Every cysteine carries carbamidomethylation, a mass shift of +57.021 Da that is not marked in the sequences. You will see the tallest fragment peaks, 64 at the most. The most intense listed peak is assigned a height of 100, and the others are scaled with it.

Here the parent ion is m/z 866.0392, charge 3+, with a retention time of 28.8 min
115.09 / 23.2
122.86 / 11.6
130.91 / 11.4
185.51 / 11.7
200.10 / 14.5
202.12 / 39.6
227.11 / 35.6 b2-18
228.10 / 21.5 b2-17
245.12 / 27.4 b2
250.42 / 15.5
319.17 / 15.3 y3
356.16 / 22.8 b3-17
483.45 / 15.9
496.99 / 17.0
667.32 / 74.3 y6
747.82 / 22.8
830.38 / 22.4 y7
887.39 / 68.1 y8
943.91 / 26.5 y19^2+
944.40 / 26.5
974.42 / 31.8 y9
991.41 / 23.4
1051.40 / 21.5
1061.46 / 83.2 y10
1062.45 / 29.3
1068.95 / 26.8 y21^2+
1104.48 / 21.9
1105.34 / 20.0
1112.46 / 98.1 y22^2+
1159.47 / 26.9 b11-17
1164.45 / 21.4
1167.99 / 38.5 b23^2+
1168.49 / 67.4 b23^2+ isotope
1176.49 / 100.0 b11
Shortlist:
* SR(cit)QSSYGQHGSGSSQSSGYGQYGSR (confidence 70%)
* SRQ(deam)SSYGQHGSGSSQSSGYGQYGSR (confidence 15%)
* SRQSSYGQ(deam)HGSGSSQSSGYGQYGSR (confidence 5%)
The fragments leave the site open.
Protein: Filaggrin-2 (FLG2, Q5D862)
Residues: 538-562
Organism: Homo sapiens
Observed mass: 2595.096 Da

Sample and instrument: Source organism: Homo sapiens. Enzyme used for proteolysis: trypsin. Spectra were acquired by HCD fragmentation.